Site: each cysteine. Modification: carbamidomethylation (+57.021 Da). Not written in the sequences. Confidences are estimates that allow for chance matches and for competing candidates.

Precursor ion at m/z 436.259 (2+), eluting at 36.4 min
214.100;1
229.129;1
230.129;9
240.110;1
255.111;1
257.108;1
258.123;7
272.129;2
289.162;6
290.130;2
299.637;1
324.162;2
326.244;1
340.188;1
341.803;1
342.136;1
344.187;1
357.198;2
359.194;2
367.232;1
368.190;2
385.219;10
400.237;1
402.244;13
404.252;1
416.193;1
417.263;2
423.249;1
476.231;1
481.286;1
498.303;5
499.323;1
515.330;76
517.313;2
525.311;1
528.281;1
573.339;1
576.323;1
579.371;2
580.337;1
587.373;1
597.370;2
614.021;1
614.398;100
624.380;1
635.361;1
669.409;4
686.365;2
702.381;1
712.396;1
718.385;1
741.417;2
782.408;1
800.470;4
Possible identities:
  AWVLLNR (99%)
Modifications: none | Formula: C41H66N12O9 | Matched intensity: 80% | Cleavages seen: 5 of 6 | Source protein: TonB-dependent outer membrane receptor ChvT (chvT, A0A0H3CCA6) | Protein positions: 240-246 | Precursor neutral mass: 870.503 Da | Stretches of unproven order: N6-R7
Fragment assignments:
230.129	a2
240.110	b2-H2O
258.123	b2
289.162	y2
326.244	internal VLL
357.198	b3
385.219	y3-NH3
402.244	y3
498.303	y4-NH3
515.330	y4
597.370	y5-NH3
614.398	y5
800.470	y6

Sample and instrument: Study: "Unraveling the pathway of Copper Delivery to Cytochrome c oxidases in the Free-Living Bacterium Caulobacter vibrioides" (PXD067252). Biological source: Caulobacter vibrioides NA1000. Conditions of this sample: strain: NA1000; material: whole cells. Proteolysis: trypsin. These spectra were measured on timsTOF Pro.